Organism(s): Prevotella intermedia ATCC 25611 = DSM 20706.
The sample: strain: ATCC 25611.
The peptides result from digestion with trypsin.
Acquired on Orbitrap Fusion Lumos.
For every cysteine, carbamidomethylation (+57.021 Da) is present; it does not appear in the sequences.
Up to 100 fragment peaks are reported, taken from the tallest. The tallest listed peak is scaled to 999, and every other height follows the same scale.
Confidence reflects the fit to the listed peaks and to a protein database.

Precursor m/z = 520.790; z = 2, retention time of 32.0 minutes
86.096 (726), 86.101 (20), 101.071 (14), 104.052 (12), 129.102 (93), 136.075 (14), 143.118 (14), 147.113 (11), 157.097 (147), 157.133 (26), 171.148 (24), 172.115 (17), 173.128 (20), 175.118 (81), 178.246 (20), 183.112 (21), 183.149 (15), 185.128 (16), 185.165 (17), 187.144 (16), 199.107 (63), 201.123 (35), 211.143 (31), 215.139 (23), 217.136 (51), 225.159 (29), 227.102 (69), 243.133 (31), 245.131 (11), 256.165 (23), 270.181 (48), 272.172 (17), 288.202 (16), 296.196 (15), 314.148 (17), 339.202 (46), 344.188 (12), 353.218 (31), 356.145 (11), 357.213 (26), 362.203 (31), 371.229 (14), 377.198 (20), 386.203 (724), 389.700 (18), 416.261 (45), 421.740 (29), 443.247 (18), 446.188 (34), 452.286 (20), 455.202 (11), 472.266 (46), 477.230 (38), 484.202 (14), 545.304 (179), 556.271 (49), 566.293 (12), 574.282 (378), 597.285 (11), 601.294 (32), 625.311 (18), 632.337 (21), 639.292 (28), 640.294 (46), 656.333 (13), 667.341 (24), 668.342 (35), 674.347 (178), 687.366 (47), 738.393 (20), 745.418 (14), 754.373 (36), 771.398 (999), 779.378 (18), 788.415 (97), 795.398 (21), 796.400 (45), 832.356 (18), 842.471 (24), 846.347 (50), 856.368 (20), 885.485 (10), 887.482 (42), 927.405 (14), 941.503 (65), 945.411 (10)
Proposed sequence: VGIPEEQLR - high
Molecular formula: C45H77N13O15
Calculated mass: 1039.5662 Da
Intensity explained: 65%
Cleavages seen: 8 of 8
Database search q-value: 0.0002
From protein: Fructose-1,6-bisphosphate aldolase, class II (fba, A0A2A6ECV4)
Neutral mass: 1039.565 Da
Order not shown by the fragments: none
Explained peaks:
86.096  L/I immonium
101.071  Q immonium
129.102  a2+
157.097  b2+
175.118  y1+
183.149  int(IP-CO)
199.107  int(PE-CO)
211.143  int(IP)
227.102  int(PE)
270.181  b3+
288.202  y2+
356.145  int(PEE)
377.198  y6-H2O++
386.203  y6++
416.261  y3+
484.202  int(PEEQ)
545.304  y4+
597.285  int(PEEQL)
656.333  y5-H2O+
674.347  y5+
754.373  y6-NH3+
771.398  y6+
941.503  y8+